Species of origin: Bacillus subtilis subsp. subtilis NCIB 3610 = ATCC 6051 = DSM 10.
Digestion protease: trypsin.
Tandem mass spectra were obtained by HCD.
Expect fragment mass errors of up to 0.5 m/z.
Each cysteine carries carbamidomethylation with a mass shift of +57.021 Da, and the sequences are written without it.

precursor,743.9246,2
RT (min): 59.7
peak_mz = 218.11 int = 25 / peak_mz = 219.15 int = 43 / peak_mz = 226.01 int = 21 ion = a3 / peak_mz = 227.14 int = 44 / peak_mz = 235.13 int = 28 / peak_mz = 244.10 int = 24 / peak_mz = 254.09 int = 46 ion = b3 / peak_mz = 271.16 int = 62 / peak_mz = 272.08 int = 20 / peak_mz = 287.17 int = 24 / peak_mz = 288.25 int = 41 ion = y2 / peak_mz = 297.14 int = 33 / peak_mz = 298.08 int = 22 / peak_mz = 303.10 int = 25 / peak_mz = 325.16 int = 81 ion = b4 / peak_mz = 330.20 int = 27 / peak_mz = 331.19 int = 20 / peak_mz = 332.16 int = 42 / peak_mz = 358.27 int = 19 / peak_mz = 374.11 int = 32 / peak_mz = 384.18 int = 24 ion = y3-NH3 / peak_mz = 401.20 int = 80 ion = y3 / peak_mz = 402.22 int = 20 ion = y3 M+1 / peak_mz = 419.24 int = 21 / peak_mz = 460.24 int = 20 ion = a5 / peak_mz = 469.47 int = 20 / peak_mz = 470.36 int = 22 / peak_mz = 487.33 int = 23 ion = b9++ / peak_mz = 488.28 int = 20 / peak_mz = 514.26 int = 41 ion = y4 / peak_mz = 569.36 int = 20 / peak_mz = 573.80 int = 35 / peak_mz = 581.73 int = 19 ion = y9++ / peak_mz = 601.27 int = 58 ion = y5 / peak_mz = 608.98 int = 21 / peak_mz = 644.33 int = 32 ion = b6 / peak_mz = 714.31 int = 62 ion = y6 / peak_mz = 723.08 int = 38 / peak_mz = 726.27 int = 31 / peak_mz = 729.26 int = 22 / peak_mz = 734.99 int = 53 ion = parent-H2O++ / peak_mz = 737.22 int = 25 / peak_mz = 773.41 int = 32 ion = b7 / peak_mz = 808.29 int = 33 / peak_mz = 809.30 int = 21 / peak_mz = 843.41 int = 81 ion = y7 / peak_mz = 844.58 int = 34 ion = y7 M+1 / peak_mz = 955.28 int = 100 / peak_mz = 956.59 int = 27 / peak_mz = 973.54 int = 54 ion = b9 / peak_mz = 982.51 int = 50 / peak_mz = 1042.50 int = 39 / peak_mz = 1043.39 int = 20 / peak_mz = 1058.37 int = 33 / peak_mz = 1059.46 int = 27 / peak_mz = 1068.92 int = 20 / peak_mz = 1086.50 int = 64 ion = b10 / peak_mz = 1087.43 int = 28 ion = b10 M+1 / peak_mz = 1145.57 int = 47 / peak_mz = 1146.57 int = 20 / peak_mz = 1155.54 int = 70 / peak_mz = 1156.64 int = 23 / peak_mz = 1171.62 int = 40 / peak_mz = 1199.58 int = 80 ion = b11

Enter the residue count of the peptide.
Length: 13 residues.

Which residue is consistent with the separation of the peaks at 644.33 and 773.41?
The spacing comes out at 129.08. That corresponds to glutamate (E), residue mass 129.04.

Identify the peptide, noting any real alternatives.
[Gln->pyro-Glu]-QAAAYRELSLLLR
Confidence in the match: 99%

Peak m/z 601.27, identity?
At m/z 601.27: y5, corresponding to the last 5 residues (SLLLR), charge 1+.

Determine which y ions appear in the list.
y2, y3, y4, y5, y6, y7 and y9.

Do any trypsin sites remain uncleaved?
1; cleavage was missed after R6.

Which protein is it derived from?
ATP synthase subunit alpha (atpA, P37808), residues 266 to 278.